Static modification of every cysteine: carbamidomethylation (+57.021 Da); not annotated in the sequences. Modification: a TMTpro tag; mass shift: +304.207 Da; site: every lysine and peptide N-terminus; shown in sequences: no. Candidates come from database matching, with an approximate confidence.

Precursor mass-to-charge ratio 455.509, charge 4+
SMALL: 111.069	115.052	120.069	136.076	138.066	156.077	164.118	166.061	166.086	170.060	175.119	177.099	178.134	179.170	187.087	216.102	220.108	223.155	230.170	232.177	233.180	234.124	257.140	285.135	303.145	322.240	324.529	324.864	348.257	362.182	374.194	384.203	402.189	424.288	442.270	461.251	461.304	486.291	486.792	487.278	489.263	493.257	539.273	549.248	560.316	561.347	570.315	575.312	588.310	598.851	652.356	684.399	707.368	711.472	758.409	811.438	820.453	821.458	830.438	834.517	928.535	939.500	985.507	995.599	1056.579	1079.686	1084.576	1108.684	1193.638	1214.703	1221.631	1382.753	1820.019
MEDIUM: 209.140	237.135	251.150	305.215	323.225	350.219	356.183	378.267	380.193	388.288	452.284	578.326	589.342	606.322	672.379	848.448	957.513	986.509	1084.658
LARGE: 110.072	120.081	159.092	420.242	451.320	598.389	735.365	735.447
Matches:
  DWELHVHFK, probability 99%
Molecular formula: C74[13C]14H129N17[15N]4O20
Bond coverage: 8 of 8
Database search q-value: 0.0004
Protein: Vesicular integral-membrane protein VIP36 (LMAN2, A0A9F2NP06)
Fragment ions: 451.320 [y1 +K], 598.389 [y2 +F], 735.447 [y3 +H], 834.517 [y4 +V], 486.291 [y5^2 +H], 324.529 [y5^3], 1084.658 [y6 +L], 420.242 [b1 +D], 606.322 [b2 +W], 735.365 [b3 +E], 848.448 [b4 +L], 985.507 [b5 +H], 493.257 [b5^2], 1084.576 [b6 +V], 1221.631 [b7 +H], 1382.753 [y8-NH3], 588.310 [b2-H2O], 830.438 [b4-H2O], 578.326 [a2], 707.368 [a3], 820.453 [a4], 957.513 [a5], 1056.579 [a6], 1193.638 [a7], 209.140 [internal HV-CO], 223.155 [internal LH-CO], 237.135 [internal HV], 251.150 [internal LH], 257.140 [internal HF-CO], 285.135 [internal HF], 350.219 [internal LHV], 362.182 [internal ELH-H2O], 374.194 [internal HVH], 380.193 [internal ELH], 384.203 [internal VHF], 487.278 [internal LHVH], 110.072 [imm. H], 120.081 [imm. F], 159.092 [imm. W], 305.215 [tag ion], 324.864 [y5^3 isotope], 486.792 [y5^2 isotope]

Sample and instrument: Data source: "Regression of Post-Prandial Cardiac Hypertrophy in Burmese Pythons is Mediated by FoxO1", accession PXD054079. Sample origin: Python bivittatus. Experimental condition: material: heart ventricle tissue; mixed: pooled feeding timepoints (TMT multiplex). The peptides result from digestion with trypsin. MS used: Q Exactive HF-X. Fragment peaks have been charge-reduced to 1+ wherever their charge could be determined.